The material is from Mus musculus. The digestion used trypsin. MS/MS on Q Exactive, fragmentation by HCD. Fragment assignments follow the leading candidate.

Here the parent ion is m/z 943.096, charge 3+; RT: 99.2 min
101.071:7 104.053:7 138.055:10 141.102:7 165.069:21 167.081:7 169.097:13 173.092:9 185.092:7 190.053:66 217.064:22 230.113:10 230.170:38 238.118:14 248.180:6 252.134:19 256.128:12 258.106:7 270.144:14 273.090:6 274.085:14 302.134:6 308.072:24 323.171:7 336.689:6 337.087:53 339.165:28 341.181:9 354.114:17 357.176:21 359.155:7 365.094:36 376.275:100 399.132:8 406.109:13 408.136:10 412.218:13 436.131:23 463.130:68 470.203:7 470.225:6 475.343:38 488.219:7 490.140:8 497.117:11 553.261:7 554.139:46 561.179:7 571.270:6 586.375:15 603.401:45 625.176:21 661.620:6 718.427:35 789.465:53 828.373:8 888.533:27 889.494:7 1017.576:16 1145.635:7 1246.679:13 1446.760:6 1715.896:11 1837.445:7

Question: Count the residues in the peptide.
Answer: The peptide has 24 residues.

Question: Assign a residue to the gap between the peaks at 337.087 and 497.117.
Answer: Taking the difference yields 160.030, in agreement with cysteine (C) with carbamidomethylation, residue mass 160.031.

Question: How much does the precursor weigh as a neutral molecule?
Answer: A neutral mass of 2826.266 Da follows from (m/z − 1.00728) × 3.

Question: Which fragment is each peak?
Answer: Q immonium (101.071); M immonium (104.053); AP-CO internal (141.102); PS-H2O internal (167.081); AP internal (169.097); AT internal (173.092); PS internal (185.092); b1 (190.053); TQ internal (230.113); intact tag (230.170); APS-H2O internal (238.118); PAT-H2O internal (252.134); APS internal (256.128); QE internal (258.106); PAT internal (270.144); b2-CH4SO (273.090); TAE internal (302.134); M[Oxidation]C[Carbamidomethyl] internal (308.072); b2 (337.087); QEV-H2O internal (339.165); PATA internal (341.181); QEV internal (357.176); ETQ internal (359.155); M[Oxidation]C[Carbamidomethyl]G internal (365.094); y1 (376.275); M[Oxidation]C[Carbamidomethyl]GA internal (436.131); PATAE internal (470.225); y2 (475.343); PSATM internal (488.219); b4-CH4SO (490.140); b3 (497.117); b4 (554.139); b5-CH4SO (561.179); PATAET internal (571.270); y3-NH3 (586.375); y3 (603.401); b5 (625.176); y4 (718.427); y5 (789.465); y6 (888.533); y7 (1017.576); y8 (1145.635); y9 (1246.679); y11 (1446.760); y14 (1715.896)

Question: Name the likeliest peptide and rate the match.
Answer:
1. [Acetyl]-M[Oxidation]M[Oxidation]C[Carbamidomethyl]GAPSATMPATAETQEVADQVK[TMT6plex]	0.99

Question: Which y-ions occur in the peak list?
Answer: y1, y2, y3, y4, y5, y6, y7, y8, y9, y11 and y14.

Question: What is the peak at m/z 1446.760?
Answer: The ion observed at m/z 1446.760 is y11. It represents the last 11 residues (AETQEVADQVK), charge 1+.

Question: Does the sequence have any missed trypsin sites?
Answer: Missed sites: 0.

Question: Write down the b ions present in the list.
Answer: b1, b2, b3, b4 and b5.